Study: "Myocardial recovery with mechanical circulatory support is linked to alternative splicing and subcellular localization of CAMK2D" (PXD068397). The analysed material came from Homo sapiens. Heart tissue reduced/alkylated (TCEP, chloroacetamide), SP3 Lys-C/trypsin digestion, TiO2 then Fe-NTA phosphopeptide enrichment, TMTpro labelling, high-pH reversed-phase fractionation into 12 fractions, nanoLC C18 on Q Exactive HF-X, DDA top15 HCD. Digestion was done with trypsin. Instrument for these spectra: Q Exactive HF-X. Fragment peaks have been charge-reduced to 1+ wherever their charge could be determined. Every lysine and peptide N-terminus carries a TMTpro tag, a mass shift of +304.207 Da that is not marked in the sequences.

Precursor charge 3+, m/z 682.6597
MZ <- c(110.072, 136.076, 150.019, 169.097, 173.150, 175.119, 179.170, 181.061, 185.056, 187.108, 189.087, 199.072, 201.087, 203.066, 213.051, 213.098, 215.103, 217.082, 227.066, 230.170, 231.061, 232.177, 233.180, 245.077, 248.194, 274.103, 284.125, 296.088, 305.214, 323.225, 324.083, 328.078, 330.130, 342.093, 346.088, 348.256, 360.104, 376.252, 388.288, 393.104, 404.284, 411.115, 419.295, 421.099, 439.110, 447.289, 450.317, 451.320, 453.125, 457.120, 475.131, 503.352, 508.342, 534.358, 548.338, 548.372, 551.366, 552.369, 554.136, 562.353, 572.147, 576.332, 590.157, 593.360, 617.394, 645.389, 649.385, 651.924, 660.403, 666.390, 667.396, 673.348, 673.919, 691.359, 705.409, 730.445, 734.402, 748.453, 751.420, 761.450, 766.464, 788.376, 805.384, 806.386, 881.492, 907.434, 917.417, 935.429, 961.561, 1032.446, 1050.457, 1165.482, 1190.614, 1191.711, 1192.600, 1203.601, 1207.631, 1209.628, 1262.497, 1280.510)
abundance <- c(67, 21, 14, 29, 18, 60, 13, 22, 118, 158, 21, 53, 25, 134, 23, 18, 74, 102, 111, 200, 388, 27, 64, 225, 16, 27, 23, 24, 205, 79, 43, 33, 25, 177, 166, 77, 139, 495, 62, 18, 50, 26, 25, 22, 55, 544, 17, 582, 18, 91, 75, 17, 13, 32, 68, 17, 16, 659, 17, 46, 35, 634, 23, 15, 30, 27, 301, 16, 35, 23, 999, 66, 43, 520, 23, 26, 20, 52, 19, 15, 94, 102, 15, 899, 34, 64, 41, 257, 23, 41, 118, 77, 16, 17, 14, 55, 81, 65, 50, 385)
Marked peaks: 187.108 = int(DV-CO); 189.087 = int(DT-CO); 199.072 = int(DT-H2O); 201.087 = int(AE); 203.066 = int(DD-CO); 215.103 = int(DV); 217.082 = int(DT); 227.066 = int(ED-H2O); 231.061 = int(DD); 245.077 = int(ED); 305.214 = intact tag; 330.130 = int(DDV); 342.093 = int(EDD-H2O); 346.088 = int(DDD); 348.256 = a1+; 360.104 = int(EDD); 376.252 = b1+; 419.295 = a2+; 447.289 = b2+; 451.320 = y1+; 475.131 = int(DDED); 534.358 = y2-H2O+; 548.338 = a3+; 552.369 = y2+; 576.332 = b3+; 649.385 = y3-H2O+; 667.396 = y3+; 673.348 = b4-H2O+; 691.359 = b4+; 748.453 = y4-H2O+; 766.464 = y4+; 788.376 = b5-H2O+; 806.386 = b5+; 881.492 = y5+; 907.434 = a6+; 917.417 = b6-H2O+; 935.429 = b6+; 1032.446 = b7-H2O+; 1050.457 = b7+; 1165.482 = b8+; 1262.497 = b9-H2O+; 1280.510 = b9+
Candidate peptides:
* AAEDDEDDDVDTK: 0.99
Molecular formula: C71[13C]14H134N16[15N]4O37
Calculated mass: 2044.9570 Da
Explained intensity: 82%
Cleavages seen: 12 of 12
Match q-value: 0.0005
Protein: Prothymosin alpha (PTMA, P06454)
Position in protein: 91-103
Residues whose order the peaks leave open: none